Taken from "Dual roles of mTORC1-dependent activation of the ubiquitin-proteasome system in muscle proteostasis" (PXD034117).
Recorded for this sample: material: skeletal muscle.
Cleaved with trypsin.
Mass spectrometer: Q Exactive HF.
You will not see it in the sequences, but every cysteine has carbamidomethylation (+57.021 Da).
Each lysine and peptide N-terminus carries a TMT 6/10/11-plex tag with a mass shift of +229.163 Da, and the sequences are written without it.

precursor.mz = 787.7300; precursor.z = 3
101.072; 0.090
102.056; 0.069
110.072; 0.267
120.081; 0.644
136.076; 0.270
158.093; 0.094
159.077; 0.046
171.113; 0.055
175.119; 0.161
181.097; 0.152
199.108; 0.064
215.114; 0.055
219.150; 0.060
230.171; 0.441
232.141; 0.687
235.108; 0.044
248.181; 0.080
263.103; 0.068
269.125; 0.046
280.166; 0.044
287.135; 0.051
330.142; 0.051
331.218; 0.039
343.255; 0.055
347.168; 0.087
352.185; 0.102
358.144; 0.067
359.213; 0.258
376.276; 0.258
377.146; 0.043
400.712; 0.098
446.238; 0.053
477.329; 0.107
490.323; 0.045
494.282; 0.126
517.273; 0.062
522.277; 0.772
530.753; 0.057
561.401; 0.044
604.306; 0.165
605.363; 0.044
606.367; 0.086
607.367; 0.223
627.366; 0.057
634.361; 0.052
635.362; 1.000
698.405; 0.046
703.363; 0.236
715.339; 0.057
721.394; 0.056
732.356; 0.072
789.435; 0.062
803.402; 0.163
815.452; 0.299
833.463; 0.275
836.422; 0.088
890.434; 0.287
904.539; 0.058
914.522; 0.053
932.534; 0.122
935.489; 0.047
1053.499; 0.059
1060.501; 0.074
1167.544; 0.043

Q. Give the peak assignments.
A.
imm. Q: 101.072
imm. E: 102.056
imm. F: 120.081
imm. Y: 136.076
y(1)-17: 158.093
int. SA: 159.077
int. AV: 171.113
y(1): 175.119
int. PT-18: 181.097
int. PT: 199.108
y(2)-17: 215.114
cleaved tag: 230.171
y(2): 232.141
int. FD-28: 235.108
int. FD: 263.103
int. SAQ-18: 269.125
int. SAQ: 287.135
y(3)-17: 330.142
a(1): 331.218
y(3): 347.168
b(1): 359.213
int. FDN: 377.146
y(4): 446.238
a(2): 494.282
y(5): 517.273
b(2): 522.277
y(6): 604.306
a(3): 607.367
b(3): 635.362
y(7)-17: 715.339
y(8): 803.402
b(5)-18: 815.452
b(5): 833.463
y(9): 890.434
a(6): 904.539
b(6)-18: 914.522
b(6): 932.534
y(10): 1053.499
y(11): 1167.544

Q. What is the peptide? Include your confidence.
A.
#1 EYIPTVFDNYSAQSAVDGR (secure)

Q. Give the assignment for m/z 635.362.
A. The ion b(3) accounts for m/z 635.362: the first 3 residues (EYI), charge 1+.